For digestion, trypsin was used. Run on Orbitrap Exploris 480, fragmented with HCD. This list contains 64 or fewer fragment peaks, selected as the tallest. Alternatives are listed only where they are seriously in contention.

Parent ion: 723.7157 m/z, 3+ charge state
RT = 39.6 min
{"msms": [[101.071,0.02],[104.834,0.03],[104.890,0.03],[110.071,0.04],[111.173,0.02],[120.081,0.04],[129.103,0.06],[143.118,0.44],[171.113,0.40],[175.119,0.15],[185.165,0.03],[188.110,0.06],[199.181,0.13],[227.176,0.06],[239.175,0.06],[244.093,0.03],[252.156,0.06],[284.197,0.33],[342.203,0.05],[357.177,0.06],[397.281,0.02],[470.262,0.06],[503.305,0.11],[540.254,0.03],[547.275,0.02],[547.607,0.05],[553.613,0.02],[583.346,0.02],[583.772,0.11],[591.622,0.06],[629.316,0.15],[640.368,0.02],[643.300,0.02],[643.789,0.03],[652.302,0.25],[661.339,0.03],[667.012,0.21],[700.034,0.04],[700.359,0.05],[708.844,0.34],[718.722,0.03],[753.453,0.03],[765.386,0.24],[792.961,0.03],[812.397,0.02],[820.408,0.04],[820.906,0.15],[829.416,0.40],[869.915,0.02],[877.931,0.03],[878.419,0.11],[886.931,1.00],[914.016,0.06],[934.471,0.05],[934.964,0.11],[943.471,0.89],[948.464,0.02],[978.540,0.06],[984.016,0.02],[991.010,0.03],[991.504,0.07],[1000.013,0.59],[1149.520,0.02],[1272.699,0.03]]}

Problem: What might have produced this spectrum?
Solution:
1) AVIIDQLLHSGWMSDATRR (99%)

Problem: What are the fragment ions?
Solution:
ion	m/z
imm Q	101.071
imm H	110.071
a2	143.118
b2	171.113
y1	175.119
int. II-CO	199.181
int. II	227.176
int. DQ	244.093
y4^2	252.156
b3	284.197
int. IID	342.203
int. IDQ	357.177
b4	397.281
int. IIDQ	470.262
y4	503.305
y9^2	540.254
y10^2	583.772
y16^3	629.316
b6	640.368
y11-H2O^2	643.300
y11-NH3^2	643.789
y11^2	652.302
y17^3	667.012
y18^3	700.034
y12^2	708.844
b7	753.453
y13^2	765.386
y14-H2O^2	820.408
y14-NH3^2	820.906
y14^2	829.416
y15-H2O^2	877.931
y15-NH3^2	878.419
y15^2	886.931
y16-H2O^2	934.471
y16-NH3^2	934.964
y16^2	943.471
y17-H2O^2	991.010
y17-NH3^2	991.504
y17^2	1000.013
y10-NH3	1149.520